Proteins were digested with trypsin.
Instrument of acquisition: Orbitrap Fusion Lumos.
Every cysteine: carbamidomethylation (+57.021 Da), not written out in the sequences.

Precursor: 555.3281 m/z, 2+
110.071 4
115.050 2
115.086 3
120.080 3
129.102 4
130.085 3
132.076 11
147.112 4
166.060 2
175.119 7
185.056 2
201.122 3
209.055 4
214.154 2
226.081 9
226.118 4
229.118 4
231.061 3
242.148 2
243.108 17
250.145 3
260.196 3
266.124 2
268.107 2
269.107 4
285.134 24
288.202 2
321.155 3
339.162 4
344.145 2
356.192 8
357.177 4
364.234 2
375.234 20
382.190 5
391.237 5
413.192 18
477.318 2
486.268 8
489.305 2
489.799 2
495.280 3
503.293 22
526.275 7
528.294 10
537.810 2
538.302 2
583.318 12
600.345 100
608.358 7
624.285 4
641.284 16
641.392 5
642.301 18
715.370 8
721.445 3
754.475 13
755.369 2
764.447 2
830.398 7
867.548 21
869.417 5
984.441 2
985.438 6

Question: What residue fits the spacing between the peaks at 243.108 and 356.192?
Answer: Subtraction gives 113.084, which matches the residue mass of leucine or isoleucine (L/I) (113.084).

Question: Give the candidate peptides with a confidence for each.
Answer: NQLIIHMLK (high, 99%)

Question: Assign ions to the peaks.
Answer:
110.071 → imm. H
129.102 → y1-18
130.085 → y1-17
147.112 → y1
226.081 → b2-17
243.108 → b2
260.196 → y2
339.162 → b3-17
356.192 → b3
364.234 → IIH internal
382.190 → IHM internal
391.237 → y3
477.318 → LIIH internal
528.294 → y4
867.548 → y7

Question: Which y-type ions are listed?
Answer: y1, y2, y3, y4 and y7.

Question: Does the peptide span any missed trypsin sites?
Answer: No missed cleavages.